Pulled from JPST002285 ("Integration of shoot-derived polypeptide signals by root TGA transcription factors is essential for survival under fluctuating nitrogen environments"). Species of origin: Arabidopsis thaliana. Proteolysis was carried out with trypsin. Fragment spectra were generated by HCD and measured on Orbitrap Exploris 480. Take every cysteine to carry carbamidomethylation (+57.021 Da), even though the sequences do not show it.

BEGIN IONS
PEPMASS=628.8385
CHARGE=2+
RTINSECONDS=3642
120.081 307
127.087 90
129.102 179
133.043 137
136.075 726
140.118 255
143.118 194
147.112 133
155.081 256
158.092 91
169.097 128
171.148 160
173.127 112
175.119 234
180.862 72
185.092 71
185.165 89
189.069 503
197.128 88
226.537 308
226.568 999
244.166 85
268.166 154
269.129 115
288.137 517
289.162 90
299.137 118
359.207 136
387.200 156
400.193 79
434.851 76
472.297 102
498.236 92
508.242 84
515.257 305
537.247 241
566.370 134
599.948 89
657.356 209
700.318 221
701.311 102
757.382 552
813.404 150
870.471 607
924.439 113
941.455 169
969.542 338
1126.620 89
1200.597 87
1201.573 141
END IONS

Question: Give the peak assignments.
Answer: 158.09 y1-NH3, 175.12 y1, 189.07 b2, 288.14 b3, 289.16 y3, 387.20 b4, 400.19 y4-H2O, 498.24 y5-NH3, 515.26 y5, 757.38 y7, 870.47 y8, 969.54 y9

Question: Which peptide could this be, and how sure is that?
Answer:
1. MGVVIELPEGGR: 0.99

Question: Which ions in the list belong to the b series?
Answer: b2, b3 and b4.

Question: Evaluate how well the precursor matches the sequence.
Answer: That is an error of +2.4 ppm, since the calculated m/z is 628.8370.

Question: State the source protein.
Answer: Calcium-transporting ATPase 2, plasma membrane-type (ACA2, O81108), residues 561 to 572; number of other genes with the same peptide: 5.